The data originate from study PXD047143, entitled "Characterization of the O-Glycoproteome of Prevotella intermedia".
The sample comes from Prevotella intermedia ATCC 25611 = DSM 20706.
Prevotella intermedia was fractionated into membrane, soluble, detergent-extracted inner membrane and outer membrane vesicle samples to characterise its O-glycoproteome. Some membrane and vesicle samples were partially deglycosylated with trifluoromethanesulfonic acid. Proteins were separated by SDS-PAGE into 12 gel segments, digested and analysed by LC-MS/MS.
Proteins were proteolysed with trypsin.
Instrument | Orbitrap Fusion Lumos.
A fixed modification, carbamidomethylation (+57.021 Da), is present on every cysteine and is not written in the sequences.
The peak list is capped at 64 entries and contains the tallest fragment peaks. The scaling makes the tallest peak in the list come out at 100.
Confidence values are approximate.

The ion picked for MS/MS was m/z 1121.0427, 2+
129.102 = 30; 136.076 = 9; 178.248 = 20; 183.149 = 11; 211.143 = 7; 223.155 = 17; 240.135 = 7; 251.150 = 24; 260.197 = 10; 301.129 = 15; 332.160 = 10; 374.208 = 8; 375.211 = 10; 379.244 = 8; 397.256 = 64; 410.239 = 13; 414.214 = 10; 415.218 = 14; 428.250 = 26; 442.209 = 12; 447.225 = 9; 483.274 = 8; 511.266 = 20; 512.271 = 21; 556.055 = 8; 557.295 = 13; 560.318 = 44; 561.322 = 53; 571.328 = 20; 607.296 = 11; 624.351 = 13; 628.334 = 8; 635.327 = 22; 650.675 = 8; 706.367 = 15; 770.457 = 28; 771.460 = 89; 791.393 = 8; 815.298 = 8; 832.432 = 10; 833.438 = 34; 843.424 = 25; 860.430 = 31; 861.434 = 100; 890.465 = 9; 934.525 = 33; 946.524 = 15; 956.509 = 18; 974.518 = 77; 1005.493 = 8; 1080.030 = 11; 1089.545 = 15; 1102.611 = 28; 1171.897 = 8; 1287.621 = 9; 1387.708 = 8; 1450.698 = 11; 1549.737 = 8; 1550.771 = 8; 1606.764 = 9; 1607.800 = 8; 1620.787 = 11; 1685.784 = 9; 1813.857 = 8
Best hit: AEKVEAYVDNTKEEPM(+15.99)MLK
Confidence: 0.45
Next best: AEKVEAYVDNTKEEPMM(+15.99)LK (prob. 0.45)
Observed mass: 2240.071 Da
Fragment ions (top candidate): 260.20 (y2), 635.33 (y5), 1450.70 (y12), 428.25 (b4), 557.30 (b5), 628.33 (b6), 791.39 (b7), 890.47 (b8), 1005.49 (b9), 1606.76 (b14), 129.10 (y1-H2O), 374.21 (y3-NH3), 571.33 (y5-CH4SO), 1287.62 (y11-CH4SO), 410.24 (b4-H2O), 136.08 (Y immonium)